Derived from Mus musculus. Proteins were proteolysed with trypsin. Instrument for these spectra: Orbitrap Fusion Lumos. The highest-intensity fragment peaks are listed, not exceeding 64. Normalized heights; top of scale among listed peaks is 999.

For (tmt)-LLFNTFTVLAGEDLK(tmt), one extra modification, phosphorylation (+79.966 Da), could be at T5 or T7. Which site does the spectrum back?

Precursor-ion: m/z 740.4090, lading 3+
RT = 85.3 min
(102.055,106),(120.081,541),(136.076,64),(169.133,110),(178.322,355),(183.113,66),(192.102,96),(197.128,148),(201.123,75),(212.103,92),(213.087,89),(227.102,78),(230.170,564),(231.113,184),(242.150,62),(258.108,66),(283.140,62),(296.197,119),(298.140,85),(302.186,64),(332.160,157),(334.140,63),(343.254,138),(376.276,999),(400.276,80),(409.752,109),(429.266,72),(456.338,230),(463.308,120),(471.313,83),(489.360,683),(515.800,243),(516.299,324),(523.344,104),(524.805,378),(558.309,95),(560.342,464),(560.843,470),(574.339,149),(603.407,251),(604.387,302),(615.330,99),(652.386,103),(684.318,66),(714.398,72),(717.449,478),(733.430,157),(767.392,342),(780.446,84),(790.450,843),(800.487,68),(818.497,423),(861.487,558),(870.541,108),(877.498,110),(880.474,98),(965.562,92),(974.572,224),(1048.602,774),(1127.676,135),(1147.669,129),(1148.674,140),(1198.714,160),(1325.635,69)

The evidence from b5 at 818.497 and b6 at 965.562 fits T7 and not T5. The site is T7: (tmt)-LLFNTFT(ph)VLAGEDLK(tmt).

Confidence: 0.99
Ion assignments: y1 376.276; y2 489.360; y3 604.387; y4 733.430; y5 790.450; y6 861.487; y7 974.572; b1 343.254; b2 456.338; b3 603.407; b4 717.449; b5 818.497; b6 965.562; b5-H2O 800.487; b7-H3PO4 1048.602; b8-H3PO4 1147.669; LAG internal 242.150; AGE internal 258.108; immonium E 102.055; immonium F 120.081; tag ion 230.170; b8-H3PO4 13C 1148.674